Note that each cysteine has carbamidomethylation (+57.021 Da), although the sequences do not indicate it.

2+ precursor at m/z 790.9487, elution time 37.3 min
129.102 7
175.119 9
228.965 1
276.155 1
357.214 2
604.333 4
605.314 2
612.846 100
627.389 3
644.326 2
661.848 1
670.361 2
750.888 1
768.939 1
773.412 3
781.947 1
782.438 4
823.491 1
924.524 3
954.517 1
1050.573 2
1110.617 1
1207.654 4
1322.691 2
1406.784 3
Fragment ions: y1 +R (175.119), y5 (627.389), y10(2+) (612.846), y11(2+) +D (670.361), b3 +LKD (357.214), b8 (954.517), b12 (1406.784), y8-17 (924.524), y9-17 (1110.617), y10-17 (1207.654), y10-17(2+) (604.333), y11-17 (1322.691), y11-17(2+) (661.848), p-18(2+) (781.947), p-17(2+) (782.438)
Ranking:
1. LKDPWTGRPLLER (confidence 90%)
Mods: none; Theoretical neutral mass: 1579.8835 Da; Backbone bonds with an ion: 4 of 12; Measured neutral mass: 1579.883 Da; Order not shown by the fragments: L1-K2, P4-R8, P9-E12

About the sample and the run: Digest: trypsin. Acquired on Orbitrap Exploris 480 with HCD.